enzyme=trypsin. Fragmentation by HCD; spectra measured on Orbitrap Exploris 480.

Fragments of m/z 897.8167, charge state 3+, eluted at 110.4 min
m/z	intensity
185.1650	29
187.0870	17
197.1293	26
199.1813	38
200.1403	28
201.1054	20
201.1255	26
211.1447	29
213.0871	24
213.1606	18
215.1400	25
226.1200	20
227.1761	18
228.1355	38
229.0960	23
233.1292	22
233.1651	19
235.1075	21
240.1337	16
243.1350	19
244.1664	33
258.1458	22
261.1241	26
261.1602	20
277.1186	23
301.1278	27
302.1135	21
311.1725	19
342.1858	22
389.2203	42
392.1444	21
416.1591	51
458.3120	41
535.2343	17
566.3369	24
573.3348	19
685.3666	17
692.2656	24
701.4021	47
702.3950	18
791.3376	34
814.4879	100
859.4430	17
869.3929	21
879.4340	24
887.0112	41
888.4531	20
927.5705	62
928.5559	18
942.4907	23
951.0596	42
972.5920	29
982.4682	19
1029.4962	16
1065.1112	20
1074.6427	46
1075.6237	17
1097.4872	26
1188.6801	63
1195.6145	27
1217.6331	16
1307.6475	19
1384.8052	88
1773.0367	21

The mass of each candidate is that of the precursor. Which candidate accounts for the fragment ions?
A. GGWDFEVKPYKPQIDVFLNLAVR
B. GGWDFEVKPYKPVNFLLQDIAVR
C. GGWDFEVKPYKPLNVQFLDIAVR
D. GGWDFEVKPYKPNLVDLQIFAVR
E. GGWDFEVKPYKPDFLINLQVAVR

(B)
Matches among the b and y ions: 11 for A, 17 for B, 12 for C, 10 for D and 10 for E.

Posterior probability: 0.99
Marked peaks: 197.1293 internal PV | 199.1813 internal LL-CO | 227.1761 internal LL | 233.1292 internal PY-CO | 233.1651 internal FL-CO | 261.1241 internal PY | 261.1602 internal FL | 277.1186 internal FE | 301.1278 b3 | 302.1135 internal WD | 311.1725 internal PVN | 389.2203 internal KPY | 392.1444 internal DFE | 416.1591 b4 | 458.3120 y4 | 573.3348 y5 | 692.2656 b6 | 701.4021 y6 | 791.3376 b7 | 814.4879 y7 | 887.0112 y15^2 | 927.5705 y8 | 951.0596 y16^2 | 1065.1112 y18^2 | 1074.6427 y9 | 1188.6801 y10 | 1307.6475 b11 | 1384.8052 y12 | 1773.0367 y15